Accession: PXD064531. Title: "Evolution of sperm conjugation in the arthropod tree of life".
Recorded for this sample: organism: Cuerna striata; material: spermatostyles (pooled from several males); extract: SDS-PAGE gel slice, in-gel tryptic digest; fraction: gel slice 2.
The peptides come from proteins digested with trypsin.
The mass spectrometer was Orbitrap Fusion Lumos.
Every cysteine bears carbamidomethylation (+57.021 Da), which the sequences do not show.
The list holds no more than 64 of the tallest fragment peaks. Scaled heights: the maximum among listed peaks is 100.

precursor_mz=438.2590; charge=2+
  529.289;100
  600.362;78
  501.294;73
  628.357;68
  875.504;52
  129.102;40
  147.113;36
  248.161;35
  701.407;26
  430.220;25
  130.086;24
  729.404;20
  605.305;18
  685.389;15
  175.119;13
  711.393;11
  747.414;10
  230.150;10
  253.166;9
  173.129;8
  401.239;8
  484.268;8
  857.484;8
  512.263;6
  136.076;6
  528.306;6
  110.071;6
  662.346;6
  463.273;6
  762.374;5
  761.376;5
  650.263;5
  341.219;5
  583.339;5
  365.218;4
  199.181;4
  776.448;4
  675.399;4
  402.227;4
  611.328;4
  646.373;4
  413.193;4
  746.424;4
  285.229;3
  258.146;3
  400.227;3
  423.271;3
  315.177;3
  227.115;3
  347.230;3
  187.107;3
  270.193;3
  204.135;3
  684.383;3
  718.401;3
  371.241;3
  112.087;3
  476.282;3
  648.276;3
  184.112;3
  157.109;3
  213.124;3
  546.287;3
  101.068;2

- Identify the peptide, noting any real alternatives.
  RSWVVTK (99%)

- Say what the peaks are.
  147.113 y1, 248.161 y2, 347.230 y3, 430.220 b3, 529.289 b4, 628.357 b5, 729.404 b6, 129.102 y1-H2O, 130.086 y1-NH3, 230.150 y2-H2O, 227.115 b2-NH3, 413.193 b3-NH3, 512.263 b4-NH3, 611.328 b5-NH3, 711.393 b6-H2O, 402.227 a3, 501.294 a4, 600.362 a5, 701.407 a6, 112.087 immonium R-NH3

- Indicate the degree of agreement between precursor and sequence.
  The m/z should be 438.2585 in theory, so the error is +1.1 ppm.

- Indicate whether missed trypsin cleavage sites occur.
  The missed-cleavage count is 1, with no cut after R1.

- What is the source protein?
  Uncharacterized protein (g.35906, A0A1B6GJ94, Cuerna arida), residues 276 to 282; the same sequence is also encoded elsewhere (other genes: 1).